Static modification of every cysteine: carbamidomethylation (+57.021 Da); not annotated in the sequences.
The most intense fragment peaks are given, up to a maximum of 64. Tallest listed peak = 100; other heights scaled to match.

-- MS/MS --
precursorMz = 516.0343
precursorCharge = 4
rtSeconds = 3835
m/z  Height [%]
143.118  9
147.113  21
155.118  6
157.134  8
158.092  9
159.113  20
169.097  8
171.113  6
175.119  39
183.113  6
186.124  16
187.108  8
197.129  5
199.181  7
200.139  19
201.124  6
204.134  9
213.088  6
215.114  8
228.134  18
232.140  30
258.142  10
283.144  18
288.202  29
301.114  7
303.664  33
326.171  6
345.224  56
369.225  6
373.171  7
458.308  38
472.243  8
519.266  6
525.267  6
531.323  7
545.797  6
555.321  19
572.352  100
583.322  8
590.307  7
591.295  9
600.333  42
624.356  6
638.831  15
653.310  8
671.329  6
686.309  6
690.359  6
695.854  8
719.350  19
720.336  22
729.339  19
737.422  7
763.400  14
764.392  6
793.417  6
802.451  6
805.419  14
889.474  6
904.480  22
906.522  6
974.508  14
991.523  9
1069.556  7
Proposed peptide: KTDKNAFVSVADNVNIIGR
Confidence: high
Other contenders: none
PTMs: none | Chemical formula: C89H149N27O29 | Calculated mass: 2060.1015 Da | Precursor mass error: +3.2 ppm | Matched intensity: 49% | Cleavages seen: 11 of 18 | Residues the ladder does not order: K1-F7, A11-D12
Fragment matches: 143.118 internal-VA-CO; 158.092 y1-NH3; 159.113 internal-VS-CO; 169.097 internal-VS-H2O; 171.113 internal-VA; 175.119 y1; 187.108 internal-VS; 215.114 y2-NH3; 228.134 b4-H2O++; 232.140 y2; 301.114 internal-ADN; 345.224 y3; 373.171 internal-SVAD; 458.308 y4; 545.797 b10++; 555.321 y5-NH3; 572.352 y5; 638.831 b12++; 695.854 b13++; 805.419 b7; 904.480 b8; 991.523 b9

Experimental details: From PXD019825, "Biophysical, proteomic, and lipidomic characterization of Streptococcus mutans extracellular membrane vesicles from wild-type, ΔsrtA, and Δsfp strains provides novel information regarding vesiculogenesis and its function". The sample derives from Streptococcus mutans serotype C. Sample details: material: cytoplasmic membrane; medium: Terleckyj defined medium; genotype: wild type. The peptides result from digestion with trypsin. Mass spectrometer used: Q Exactive HF.